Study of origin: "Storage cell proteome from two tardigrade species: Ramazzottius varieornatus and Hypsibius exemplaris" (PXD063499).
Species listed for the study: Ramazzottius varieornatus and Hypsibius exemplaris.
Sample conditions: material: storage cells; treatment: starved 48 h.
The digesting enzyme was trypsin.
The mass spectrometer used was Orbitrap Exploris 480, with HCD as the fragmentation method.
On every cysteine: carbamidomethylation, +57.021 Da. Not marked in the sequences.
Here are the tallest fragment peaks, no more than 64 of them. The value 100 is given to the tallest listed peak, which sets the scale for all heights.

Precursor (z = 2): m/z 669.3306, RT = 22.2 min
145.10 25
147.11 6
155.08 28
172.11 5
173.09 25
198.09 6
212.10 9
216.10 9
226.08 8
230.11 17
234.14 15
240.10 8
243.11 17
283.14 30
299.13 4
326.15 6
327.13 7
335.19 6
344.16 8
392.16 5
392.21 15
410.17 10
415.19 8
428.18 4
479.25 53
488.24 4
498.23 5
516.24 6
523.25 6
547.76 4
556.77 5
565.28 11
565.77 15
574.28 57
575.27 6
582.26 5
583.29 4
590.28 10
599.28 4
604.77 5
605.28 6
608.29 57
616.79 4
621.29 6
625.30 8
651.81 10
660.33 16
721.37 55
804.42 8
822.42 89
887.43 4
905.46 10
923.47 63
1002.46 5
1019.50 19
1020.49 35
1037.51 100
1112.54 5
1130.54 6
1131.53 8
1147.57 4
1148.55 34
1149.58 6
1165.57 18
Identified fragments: y10 1037.51; y8 822.42; y9 923.47; y11-H2O(2+) 574.28; y6 608.29; y7 721.37; y5 479.25; y10-NH3 1020.49; y11-NH3 1148.55; b3-H2O 283.14; b2-H2O 155.08; a2 145.10; b2 173.09; y10-H2O 1019.50; y11 1165.57; int(QN) 243.11; int(TQ) 230.11; precursor-H2O(2+) 660.33; y4 392.21; y2 234.14; y6-H2O 590.28; y9-H2O 905.46; int(TQ-H2O) 212.10; int(NT) 216.10; y12-NH3(2+) 625.30; y8-H2O 804.42; int(TQN) 344.16; b4 415.19; b5 516.24; int(NT-H2O) 198.09; y3 335.19; y1 147.11; int(TQN-H2O) 326.15; b5-H2O 498.23; y11(2+) 583.29; a5 488.24; b6-H2O 599.28
Sequence: ATQNTTLESGTSK
Reliability: firm, 99%
Modified residues: none
Elemental formula: C53H92N16O24
Bond coverage: 11 of 12
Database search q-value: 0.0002
From protein: Translocon-associated protein subunit alpha (RvY_18967-1, A0A1D1W7Q4)
Protein positions: 225-237
Species: Ramazzottius varieornatus